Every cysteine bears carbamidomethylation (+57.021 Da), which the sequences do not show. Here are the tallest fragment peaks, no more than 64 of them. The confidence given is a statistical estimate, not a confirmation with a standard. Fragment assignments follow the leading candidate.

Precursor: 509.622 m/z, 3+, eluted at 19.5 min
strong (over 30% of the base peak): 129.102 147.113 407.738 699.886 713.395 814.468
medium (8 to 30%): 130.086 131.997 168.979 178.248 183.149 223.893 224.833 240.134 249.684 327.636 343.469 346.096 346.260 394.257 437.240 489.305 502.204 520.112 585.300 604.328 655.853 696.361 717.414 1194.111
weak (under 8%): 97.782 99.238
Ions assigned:
- 147.11: y1
- 489.31: y5
- 604.33: y6
- 717.41: y7
- 814.47: y8
- 407.74: y8²⁺
- 699.89: y14²⁺
- 585.30: b6
- 713.40: b7
- 129.10: y1-H2O
- 130.09: y1-NH3
- 655.85: y13-NH3²⁺
- 696.36: b7-NH3
Top hit: KAQGAEKPIDTAAVK (near certain)
Modifications: none
Elemental formula: C66H115N19O22
Explained intensity: 65%

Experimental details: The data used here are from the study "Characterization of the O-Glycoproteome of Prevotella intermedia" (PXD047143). Organism(s): Prevotella intermedia ATCC 25611 = DSM 20706. Sample details: strain: ATCC 25611. Digestion: trypsin. Instrument used: Orbitrap Fusion Lumos.